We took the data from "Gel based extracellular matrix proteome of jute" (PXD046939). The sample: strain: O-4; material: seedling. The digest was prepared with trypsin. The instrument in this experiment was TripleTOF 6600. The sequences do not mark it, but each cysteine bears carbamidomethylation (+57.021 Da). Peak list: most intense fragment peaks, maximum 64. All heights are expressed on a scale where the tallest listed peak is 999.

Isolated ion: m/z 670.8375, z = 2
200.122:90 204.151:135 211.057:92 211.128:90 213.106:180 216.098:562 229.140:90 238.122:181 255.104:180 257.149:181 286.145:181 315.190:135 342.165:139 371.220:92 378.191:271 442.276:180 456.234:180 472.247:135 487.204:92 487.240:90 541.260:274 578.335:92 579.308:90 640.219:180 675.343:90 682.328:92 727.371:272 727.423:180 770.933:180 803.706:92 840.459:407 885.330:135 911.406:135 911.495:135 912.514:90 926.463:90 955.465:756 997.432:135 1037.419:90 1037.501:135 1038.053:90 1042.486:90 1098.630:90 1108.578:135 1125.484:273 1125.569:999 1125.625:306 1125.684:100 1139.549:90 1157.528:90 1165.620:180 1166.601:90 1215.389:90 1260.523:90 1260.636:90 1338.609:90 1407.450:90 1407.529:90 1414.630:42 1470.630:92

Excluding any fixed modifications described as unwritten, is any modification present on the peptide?
None.

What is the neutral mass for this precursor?
It is 1339.660 Da, since (m/z − 1.00728) × 2 gives that value.

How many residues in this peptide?
Its length is 13 residues.

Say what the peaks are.
- 216.098: b2
- 255.104: b3-H2O
- 378.191: y4
- 541.260: y5
- 727.371: y7
- 840.459: y8
- 955.465: y9
- 1108.578: y11-NH3
- 1125.569: y11

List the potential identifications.
SQGIDLSVYGSSK
P(correct): 0.99

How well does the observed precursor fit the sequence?
The error is -1.1 ppm, given a calculated m/z of 670.8383.